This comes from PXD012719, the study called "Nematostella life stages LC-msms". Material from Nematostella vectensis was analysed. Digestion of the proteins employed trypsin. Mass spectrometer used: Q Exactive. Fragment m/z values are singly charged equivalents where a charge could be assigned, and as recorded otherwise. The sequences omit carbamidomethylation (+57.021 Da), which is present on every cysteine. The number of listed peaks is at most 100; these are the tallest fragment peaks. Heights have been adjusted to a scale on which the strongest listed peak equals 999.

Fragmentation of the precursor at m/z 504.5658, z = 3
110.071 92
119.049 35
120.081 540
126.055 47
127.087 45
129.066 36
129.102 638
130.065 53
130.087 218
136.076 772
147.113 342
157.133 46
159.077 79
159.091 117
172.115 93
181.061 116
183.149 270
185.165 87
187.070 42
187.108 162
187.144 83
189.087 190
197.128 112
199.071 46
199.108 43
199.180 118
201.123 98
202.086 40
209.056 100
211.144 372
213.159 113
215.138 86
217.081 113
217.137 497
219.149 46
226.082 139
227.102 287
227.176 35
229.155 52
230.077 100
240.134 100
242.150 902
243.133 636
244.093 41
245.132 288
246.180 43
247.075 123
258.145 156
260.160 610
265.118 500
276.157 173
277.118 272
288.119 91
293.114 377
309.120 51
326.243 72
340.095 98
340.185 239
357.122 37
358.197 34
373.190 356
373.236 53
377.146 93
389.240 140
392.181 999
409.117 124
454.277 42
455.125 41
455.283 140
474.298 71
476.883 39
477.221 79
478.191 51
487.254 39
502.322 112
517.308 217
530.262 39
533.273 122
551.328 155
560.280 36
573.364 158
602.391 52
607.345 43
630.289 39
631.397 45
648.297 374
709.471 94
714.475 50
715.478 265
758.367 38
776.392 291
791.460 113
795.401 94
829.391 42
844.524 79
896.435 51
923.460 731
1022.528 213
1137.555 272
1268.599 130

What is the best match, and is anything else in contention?
ENMDVFKDAWEK, 0.99

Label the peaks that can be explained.
120.08 -> immonium F, 129.10 -> y_1-H2O, 130.09 -> y_1-NH3, 147.11 -> y_1, 159.09 -> immonium W, 226.08 -> b_2-H2O, 244.09 -> b_2, 258.15 -> y_2-H2O, 276.16 -> y_2, 357.12 -> b_3-H2O, 533.27 -> y_4, 560.28 -> y_9-H2O²⁺, 630.29 -> y_5-H2O, 648.30 -> y_5, 776.39 -> y_6, 923.46 -> y_7, 1022.53 -> y_8, 1137.56 -> y_9, 1268.60 -> y_10

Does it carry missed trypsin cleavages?
The enzyme failed to cut after K7, giving a count of 1.

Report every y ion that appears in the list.
y1, y2, y4, y5, y6, y7, y8, y9 and y10.

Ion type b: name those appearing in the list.
b2.